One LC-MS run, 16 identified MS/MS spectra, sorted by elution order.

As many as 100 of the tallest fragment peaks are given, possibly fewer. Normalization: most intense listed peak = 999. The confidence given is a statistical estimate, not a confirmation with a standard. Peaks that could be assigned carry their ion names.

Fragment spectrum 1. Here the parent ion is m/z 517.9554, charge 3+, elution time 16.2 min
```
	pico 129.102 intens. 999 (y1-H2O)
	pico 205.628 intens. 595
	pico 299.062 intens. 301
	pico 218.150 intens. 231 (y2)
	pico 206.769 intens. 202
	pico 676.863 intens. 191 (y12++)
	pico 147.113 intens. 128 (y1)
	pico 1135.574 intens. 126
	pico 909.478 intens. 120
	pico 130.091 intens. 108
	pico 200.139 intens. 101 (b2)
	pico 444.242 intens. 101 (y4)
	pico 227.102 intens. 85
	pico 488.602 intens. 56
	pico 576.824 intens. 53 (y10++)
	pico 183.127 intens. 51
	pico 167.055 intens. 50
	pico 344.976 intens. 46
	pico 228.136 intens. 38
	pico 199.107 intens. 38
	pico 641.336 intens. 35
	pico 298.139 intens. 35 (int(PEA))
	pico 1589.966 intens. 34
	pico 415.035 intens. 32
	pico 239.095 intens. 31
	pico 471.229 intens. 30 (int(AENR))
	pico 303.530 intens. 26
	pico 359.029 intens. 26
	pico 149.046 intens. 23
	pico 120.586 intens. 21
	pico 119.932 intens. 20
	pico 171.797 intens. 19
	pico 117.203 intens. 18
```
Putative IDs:
1) AKAENRPLVEPEAK, 90%
PTMs: none | Molecular formula: C67H114N20O22 | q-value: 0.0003

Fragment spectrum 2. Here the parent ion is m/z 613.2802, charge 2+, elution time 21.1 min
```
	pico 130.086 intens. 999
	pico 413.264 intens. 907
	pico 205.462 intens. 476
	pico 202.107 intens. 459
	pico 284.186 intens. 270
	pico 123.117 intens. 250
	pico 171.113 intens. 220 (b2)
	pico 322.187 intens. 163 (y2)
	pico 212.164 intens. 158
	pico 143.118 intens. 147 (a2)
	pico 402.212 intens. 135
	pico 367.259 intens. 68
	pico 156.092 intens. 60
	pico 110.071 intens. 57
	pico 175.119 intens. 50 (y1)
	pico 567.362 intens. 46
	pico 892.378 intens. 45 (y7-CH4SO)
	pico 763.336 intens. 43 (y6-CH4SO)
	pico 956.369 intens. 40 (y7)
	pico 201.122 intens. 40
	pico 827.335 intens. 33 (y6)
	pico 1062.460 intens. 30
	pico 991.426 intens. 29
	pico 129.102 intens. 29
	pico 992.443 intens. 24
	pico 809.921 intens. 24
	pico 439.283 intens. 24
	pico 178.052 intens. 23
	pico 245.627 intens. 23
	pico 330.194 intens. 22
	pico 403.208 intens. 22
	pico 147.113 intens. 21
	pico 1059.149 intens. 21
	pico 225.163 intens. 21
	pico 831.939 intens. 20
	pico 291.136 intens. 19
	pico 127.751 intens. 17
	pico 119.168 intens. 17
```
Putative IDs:
1) VAVENM(+15.99)EDFR, 90%
PTMs: oxidation on M6 | Molecular formula: C51H80N14O19S | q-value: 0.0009

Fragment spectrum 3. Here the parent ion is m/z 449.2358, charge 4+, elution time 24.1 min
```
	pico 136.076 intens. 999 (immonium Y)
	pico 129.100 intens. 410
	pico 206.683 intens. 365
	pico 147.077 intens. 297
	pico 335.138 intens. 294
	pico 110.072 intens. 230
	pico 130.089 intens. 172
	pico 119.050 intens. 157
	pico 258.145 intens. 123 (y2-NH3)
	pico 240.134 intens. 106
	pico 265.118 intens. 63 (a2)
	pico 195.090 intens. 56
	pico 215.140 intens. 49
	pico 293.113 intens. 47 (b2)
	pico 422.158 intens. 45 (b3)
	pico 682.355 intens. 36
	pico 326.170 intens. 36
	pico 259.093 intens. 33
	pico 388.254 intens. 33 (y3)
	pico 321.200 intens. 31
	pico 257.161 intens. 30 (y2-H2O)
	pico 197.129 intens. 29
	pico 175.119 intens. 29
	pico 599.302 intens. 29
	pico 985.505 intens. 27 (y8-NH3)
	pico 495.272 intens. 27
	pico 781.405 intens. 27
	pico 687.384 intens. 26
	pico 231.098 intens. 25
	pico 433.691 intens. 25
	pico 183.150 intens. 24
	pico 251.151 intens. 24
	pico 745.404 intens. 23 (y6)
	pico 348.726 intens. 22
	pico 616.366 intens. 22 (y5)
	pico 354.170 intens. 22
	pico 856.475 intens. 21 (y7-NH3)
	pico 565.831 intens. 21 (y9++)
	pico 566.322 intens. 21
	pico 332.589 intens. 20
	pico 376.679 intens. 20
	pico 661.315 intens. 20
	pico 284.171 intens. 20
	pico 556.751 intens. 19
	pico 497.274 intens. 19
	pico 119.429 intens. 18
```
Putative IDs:
1) YEEIEKEKEDLLQK, 90%
PTMs: none | Molecular formula: C79H128N18O29 | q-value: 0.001

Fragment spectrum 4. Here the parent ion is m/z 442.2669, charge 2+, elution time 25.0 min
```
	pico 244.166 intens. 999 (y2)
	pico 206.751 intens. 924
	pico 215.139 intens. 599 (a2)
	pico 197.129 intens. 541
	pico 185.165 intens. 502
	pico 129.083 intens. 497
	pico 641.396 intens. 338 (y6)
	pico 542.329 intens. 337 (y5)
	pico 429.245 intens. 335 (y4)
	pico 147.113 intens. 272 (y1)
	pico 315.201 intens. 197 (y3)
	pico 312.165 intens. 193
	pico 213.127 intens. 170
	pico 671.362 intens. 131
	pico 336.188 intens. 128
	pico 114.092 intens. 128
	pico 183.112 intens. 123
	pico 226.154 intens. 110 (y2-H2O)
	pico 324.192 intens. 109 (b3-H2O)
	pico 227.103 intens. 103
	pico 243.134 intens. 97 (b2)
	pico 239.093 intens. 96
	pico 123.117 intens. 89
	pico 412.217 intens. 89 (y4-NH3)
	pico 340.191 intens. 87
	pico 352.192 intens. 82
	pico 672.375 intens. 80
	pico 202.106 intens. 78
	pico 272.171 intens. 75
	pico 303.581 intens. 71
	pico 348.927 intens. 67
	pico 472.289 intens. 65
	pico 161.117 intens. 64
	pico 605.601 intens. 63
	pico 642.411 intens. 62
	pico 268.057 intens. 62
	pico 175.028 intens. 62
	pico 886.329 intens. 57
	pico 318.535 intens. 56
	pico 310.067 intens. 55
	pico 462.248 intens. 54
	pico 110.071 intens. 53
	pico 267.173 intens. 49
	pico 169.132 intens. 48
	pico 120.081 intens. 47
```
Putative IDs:
1) EIVINAPK, 99%
PTMs: none | Molecular formula: C40H70N10O12 | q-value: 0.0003

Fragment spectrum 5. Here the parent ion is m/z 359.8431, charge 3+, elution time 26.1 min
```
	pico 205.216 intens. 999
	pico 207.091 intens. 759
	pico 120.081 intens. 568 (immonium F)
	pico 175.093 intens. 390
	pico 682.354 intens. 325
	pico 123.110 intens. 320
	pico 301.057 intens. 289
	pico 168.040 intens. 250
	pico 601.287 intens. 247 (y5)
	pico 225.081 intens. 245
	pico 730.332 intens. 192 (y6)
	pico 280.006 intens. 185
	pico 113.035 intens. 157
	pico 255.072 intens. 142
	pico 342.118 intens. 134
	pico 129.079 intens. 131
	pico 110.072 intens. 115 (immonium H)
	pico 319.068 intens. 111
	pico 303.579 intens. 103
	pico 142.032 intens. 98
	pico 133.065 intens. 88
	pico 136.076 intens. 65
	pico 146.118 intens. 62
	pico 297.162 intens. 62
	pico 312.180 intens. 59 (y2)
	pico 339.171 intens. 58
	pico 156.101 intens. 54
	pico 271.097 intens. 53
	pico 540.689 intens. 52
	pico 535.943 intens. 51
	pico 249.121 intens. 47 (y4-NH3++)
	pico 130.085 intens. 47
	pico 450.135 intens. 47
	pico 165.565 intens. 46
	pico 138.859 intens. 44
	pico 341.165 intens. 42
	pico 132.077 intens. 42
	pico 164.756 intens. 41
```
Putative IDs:
1) LSFESAMHR, 90%
PTMs: none | Molecular formula: C46H72N14O14S | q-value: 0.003

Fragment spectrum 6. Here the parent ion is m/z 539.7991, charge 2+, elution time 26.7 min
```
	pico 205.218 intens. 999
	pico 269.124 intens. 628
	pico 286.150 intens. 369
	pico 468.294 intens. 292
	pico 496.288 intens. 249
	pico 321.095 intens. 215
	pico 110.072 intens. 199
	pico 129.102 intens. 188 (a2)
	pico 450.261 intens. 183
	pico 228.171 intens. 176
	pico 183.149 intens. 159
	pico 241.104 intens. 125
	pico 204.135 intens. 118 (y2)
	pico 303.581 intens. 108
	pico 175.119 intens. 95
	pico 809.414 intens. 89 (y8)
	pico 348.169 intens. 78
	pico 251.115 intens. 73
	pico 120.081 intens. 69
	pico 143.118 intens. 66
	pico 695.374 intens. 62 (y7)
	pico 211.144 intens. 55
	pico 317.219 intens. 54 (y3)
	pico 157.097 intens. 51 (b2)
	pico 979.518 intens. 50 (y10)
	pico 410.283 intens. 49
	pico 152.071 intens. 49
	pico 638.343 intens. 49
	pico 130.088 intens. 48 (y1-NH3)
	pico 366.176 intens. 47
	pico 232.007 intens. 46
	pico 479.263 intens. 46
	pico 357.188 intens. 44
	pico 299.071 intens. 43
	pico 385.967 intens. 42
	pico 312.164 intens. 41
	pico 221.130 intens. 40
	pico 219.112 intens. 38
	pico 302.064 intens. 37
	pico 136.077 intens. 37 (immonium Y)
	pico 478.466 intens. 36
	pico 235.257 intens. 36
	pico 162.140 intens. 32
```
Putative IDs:
1) VGINGYGTIGK, 90%
PTMs: none | Molecular formula: C48H79N13O15 | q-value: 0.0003

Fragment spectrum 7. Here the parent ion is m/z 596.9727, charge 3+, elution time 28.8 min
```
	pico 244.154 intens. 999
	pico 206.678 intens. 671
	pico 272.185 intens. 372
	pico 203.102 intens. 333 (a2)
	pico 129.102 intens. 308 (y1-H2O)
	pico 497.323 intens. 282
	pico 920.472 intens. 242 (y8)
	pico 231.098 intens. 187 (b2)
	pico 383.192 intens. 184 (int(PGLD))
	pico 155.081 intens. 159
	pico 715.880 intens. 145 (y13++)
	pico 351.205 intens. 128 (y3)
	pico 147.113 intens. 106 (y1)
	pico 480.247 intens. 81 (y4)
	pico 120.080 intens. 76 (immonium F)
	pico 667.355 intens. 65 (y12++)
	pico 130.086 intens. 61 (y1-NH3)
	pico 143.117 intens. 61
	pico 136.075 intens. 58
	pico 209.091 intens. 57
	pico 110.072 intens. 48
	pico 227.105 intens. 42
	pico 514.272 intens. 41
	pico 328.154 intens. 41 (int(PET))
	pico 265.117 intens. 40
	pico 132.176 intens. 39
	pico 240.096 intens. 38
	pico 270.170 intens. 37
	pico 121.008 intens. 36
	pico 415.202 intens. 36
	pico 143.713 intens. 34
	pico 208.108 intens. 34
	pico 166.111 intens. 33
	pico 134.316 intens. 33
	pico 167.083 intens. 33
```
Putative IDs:
1) TEQPGLDKPETIEGFK, 90%
PTMs: none | Molecular formula: C79H125N19O28 | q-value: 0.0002

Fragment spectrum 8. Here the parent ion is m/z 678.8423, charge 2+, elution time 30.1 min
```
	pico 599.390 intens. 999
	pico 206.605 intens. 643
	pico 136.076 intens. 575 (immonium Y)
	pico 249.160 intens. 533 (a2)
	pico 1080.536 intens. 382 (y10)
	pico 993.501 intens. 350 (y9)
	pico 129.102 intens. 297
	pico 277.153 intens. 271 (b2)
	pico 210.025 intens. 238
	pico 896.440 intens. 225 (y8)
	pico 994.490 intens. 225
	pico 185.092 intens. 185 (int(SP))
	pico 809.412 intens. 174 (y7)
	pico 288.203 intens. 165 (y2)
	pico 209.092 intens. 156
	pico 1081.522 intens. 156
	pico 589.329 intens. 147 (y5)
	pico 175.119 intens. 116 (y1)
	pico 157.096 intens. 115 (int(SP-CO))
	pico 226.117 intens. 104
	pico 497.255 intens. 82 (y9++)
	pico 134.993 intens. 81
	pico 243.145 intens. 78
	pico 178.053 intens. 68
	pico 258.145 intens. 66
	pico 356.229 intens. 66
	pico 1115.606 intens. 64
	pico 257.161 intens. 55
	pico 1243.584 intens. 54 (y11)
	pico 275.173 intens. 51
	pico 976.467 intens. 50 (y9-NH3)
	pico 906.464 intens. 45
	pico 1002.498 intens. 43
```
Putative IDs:
1) IYSPSGYTAELR, 99%
PTMs: none | Molecular formula: C61H93N15O20 | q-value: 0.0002

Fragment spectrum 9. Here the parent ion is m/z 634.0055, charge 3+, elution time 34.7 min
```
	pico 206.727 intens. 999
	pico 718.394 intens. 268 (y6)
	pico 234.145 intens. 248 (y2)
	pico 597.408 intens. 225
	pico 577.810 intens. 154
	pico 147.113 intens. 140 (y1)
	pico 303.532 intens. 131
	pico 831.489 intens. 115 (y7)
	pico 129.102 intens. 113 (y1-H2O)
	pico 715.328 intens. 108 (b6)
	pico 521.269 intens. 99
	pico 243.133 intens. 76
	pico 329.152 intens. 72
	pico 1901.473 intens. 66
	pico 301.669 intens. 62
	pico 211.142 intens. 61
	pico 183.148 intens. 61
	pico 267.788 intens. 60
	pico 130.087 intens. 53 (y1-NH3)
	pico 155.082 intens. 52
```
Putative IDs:
1) GEREDKSGPLIIEELSK, 90%
PTMs: none | Molecular formula: C81H138N22O30 | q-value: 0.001

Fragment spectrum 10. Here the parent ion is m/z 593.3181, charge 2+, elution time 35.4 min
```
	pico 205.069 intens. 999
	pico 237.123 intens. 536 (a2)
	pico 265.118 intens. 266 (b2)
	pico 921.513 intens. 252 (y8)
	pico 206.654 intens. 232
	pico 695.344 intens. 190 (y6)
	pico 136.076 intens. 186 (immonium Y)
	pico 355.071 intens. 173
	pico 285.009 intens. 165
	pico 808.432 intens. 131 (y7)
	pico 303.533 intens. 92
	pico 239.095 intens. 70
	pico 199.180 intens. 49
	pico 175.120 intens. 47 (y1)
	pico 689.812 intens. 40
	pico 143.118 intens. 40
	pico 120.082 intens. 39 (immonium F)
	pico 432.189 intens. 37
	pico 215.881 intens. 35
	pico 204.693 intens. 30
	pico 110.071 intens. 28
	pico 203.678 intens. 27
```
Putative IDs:
1) TYLLNTSFAR, 90%
PTMs: none | Molecular formula: C54H84N14O16 | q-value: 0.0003

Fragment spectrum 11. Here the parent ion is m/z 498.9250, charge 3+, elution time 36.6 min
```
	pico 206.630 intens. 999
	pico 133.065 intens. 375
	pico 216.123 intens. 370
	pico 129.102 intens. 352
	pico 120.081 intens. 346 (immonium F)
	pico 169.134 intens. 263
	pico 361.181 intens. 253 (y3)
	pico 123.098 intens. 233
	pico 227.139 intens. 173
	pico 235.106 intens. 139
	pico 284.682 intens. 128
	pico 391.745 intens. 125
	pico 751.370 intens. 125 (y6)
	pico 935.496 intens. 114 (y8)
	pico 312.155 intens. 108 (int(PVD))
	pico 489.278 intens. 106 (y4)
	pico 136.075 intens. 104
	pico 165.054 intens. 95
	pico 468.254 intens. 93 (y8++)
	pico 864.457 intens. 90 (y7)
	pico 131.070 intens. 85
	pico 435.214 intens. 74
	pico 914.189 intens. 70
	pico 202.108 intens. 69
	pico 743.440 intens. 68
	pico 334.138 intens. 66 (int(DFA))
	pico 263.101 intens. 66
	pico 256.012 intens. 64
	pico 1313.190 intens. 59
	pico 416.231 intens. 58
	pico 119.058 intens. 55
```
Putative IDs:
1) TPVDFAIDFKGER, 90%
PTMs: none | Molecular formula: C68H103N17O21 | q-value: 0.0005

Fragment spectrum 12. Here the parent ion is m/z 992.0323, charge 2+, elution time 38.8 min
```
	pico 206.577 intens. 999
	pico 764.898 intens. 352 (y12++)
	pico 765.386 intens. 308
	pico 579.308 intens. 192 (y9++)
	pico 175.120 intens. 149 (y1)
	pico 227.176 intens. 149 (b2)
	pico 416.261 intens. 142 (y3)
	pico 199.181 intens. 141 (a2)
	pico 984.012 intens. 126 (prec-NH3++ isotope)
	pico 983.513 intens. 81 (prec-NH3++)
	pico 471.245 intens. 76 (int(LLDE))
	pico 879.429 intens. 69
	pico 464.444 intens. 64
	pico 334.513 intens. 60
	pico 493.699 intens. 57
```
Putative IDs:
1) ILLDELENVRENEQIR, 90%
PTMs: none | Molecular formula: C84H143N25O30 | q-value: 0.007

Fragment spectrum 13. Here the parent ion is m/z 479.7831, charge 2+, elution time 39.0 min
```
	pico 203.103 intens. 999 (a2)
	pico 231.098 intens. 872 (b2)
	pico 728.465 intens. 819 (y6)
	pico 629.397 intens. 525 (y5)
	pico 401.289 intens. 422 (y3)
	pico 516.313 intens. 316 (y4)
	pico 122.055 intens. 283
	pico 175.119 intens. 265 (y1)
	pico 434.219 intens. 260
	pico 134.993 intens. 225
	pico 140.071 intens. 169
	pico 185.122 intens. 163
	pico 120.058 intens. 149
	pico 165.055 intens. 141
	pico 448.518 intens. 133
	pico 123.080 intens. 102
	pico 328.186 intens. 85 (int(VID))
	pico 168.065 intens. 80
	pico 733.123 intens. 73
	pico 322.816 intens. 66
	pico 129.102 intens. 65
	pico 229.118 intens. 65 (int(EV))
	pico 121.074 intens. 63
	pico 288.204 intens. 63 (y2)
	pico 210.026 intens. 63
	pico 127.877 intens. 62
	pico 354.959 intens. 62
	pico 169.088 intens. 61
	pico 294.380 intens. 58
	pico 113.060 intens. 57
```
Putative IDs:
1) TEVIDLLR, 99%
PTMs: none | Molecular formula: C42H75N11O14 | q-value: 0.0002

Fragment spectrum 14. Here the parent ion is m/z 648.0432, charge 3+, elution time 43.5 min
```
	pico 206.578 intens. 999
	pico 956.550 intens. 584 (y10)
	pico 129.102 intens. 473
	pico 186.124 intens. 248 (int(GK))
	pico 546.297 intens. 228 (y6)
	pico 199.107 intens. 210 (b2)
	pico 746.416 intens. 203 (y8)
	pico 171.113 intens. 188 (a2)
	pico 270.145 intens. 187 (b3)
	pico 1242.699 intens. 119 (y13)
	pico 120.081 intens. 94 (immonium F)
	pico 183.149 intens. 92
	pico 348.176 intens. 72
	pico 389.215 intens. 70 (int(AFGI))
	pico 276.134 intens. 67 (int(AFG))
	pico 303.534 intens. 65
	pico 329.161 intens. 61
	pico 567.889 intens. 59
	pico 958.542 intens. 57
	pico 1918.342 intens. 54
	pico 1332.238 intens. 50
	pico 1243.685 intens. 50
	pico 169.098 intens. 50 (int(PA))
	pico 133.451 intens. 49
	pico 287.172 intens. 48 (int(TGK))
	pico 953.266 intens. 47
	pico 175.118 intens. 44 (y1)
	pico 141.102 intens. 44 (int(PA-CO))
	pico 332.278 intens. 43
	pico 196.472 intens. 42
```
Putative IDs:
1) TPAFGIITGKPLSIGGSLGR, 90%
PTMs: none | Molecular formula: C88H148N24O25 | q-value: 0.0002

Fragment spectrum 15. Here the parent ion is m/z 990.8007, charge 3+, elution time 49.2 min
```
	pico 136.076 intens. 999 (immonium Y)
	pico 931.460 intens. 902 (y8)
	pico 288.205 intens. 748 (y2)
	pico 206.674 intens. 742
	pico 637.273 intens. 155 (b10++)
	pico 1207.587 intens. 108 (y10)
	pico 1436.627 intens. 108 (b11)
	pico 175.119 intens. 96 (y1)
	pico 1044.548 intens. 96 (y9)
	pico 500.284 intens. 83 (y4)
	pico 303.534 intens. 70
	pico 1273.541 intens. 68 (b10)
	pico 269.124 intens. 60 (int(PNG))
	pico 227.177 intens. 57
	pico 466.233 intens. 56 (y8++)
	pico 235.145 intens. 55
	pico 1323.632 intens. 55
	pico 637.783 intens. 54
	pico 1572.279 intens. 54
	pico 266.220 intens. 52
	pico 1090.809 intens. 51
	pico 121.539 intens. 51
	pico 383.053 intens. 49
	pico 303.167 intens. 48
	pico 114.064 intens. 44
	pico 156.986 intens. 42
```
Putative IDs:
1) KM(+15.99)NVEYEEYAYVLDYLPNGYPDLR, 90%
PTMs: oxidation on M2 | Molecular formula: C136H196N30O43S | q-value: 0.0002

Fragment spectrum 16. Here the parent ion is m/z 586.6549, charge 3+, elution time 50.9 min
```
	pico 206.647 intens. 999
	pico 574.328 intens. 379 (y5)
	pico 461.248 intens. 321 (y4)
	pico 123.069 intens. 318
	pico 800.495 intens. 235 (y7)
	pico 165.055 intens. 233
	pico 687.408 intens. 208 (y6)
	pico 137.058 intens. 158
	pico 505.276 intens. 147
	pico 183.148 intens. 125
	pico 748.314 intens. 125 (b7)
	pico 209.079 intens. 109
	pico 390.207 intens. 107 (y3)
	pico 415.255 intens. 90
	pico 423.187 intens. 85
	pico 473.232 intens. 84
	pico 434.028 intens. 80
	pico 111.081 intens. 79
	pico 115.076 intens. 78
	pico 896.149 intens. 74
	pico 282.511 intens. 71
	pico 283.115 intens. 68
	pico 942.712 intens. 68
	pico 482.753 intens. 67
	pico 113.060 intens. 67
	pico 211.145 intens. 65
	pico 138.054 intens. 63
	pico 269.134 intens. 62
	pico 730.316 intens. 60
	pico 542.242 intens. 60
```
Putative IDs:
1) AM(+15.99)ESELAPILILATNR, 90%
PTMs: oxidation on M2 | Molecular formula: C76H132N20O25S | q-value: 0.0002

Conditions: Organism(s): Pyrococcus furiosus. Structure-function study of archaeal RNA polymerase and Spt4/5 in Pyrococcus furiosus. Affinity purification-mass spectrometry compared His-tagged RNA polymerase (rpoD-tagged strain) pulldowns with a His-tag-only control strain to identify interacting proteins, four replicates each. Conditions of this sample: strain: HisOnly; material: His-tag affinity eluate from cell lysate; genotype: plasmid expressing 6xHis-tag only; treatment: pulldown bait: His-tag only (control); time: 12 hours growth; medium: half-strength SME with yeast extract, peptone, pyruvate; setting: 95 °C, anaerobic. The proteins underwent trypsin digestion. The instrument in this experiment was Q Exactive HF.